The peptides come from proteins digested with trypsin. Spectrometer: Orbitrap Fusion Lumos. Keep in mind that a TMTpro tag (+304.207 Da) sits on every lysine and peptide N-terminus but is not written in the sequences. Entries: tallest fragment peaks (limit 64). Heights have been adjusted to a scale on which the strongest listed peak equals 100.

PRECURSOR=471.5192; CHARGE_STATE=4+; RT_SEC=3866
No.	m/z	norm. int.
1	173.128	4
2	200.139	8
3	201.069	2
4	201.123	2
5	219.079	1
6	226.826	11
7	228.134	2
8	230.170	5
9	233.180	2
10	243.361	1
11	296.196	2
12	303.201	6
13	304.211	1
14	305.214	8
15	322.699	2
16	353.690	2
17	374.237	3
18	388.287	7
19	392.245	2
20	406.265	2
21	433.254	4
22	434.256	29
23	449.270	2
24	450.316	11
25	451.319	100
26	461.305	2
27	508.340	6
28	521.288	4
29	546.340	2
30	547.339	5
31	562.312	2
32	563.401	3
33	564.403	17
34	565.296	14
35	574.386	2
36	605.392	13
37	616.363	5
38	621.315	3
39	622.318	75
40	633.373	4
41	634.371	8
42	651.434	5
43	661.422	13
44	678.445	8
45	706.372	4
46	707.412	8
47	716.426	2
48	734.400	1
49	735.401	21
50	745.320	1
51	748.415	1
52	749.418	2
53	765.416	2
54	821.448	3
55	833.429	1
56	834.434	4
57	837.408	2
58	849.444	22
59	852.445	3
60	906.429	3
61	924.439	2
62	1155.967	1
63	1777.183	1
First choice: SEQGMSLLQPGK 0.99
Formula: C69[13C]14H141N17[15N]4O25S; Intensity explained: 31%; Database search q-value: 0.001; Measured neutral mass: 1882.048 Da
Interpreted peaks:
y1+: 451.319
y3+: 605.392
tag ion: 305.214
y3++: 303.201
y2+: 508.340
b2+: 521.288
b4+: 706.372
b6-H2O+: 906.429
b5+: 837.408
y4-NH3+: 716.426
b6+: 924.439
b1+: 392.245
Apparently also in the isolation window: EMGLNIK [z=3] - y2+ 564.403, b2+ 565.296, b3+ 622.318, y3+ 678.445, b4+ 735.401, b5+ 849.444